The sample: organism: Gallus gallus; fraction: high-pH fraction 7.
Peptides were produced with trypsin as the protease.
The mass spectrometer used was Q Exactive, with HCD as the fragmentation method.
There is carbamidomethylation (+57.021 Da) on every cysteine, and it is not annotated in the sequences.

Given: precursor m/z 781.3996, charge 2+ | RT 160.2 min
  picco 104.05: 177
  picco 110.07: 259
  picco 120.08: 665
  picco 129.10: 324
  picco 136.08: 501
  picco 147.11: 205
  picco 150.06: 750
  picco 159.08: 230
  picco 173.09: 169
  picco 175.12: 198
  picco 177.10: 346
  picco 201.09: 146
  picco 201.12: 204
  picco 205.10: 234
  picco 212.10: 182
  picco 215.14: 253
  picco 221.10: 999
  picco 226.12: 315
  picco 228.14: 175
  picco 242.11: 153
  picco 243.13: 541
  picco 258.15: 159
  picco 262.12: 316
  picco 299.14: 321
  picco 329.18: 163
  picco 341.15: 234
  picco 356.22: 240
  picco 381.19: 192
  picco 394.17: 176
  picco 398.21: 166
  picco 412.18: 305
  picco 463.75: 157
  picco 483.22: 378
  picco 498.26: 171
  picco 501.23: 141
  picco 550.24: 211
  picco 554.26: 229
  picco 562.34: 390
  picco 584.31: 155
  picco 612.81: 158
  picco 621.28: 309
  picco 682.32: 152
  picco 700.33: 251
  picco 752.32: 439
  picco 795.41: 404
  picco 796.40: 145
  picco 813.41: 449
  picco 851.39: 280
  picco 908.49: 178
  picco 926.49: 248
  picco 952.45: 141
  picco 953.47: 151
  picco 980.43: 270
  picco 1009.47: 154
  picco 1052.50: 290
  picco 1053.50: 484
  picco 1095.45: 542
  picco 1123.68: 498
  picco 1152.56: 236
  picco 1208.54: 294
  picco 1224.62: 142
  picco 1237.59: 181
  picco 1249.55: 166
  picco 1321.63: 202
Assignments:
* 104.05 = immonium M
* 150.06 = y1
* 173.09 = a2
* 201.09 = b2
* 221.10 = y2
* 228.14 = internal GVA
* 258.15 = internal TGV
* 329.18 = internal ATGV
* 341.15 = b4-H2O
* 412.18 = b5-H2O
* 483.22 = b6-H2O
* 501.23 = b6
* 554.26 = b7-H2O
* 682.32 = b8-H2O
* 700.33 = b8
* 795.41 = b9-H2O
* 813.41 = b9
* 908.49 = b10-H2O
* 926.49 = b10
* 1224.62 = b14-H2O
Top hit: EAGTAAAQIISATGVAM [high, 90%]
Modified residues: none
Share of listed intensity explained: 33%
Backbone bonds with an ion: 7 of 16
Protein: MICOS complex subunit MIC60 (IMMT, A0A8V0Z4N2)
Species: Gallus gallus
Measured neutral mass: 1560.785 Da
Peptide ends: one end was not made by the enzyme